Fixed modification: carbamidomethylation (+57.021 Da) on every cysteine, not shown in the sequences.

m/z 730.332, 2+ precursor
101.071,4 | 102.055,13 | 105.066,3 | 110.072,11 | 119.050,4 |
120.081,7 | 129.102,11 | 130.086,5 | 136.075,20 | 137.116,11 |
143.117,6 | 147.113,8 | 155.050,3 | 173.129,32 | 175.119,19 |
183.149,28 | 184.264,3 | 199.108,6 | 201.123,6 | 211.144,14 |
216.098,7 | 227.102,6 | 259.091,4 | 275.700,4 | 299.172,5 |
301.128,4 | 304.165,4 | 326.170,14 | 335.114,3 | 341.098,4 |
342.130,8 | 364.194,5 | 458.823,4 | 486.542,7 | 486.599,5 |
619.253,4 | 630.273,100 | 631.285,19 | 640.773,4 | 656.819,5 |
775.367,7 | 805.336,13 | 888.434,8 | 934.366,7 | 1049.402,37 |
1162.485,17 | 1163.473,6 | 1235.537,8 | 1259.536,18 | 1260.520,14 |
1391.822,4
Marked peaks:
| m/z | ion |
|---|---|
| 175.12 | y1 |
| 304.17 | y2 |
| 805.34 | y7 |
| 934.37 | y8 |
| 1049.40 | y9 |
| 1162.49 | y10 |
| 1259.54 | y11 |
| 630.27 | y11 2+ |
| 201.12 | b2 |
| 173.13 | a2 |
| 183.15 | internal IP-CO |
| 211.14 | internal IP |
| 326.17 | internal PLD |
| 102.06 | Imm-E |
Best candidate: SIPLDEGEDEAQ[+0.9840]R
Confidence: 0.99
Elemental formula: C59H94N16O27 | Monoisotopic mass: 1458.6474 Da | Protein: Cytoplasmic dynein 1 heavy chain 1 (DYNC1H1, Q14204) | Location: 2384-2396

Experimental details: The sample is from Homo sapiens. Experimental condition: material: prostate tissue (FFPE radical prostatectomy); extract: whole cell protein extract, SAX fractionated; method: Super-SILAC spike-in reference, Q Exactive. Proteins were proteolysed with trypsin. These are HCD spectra.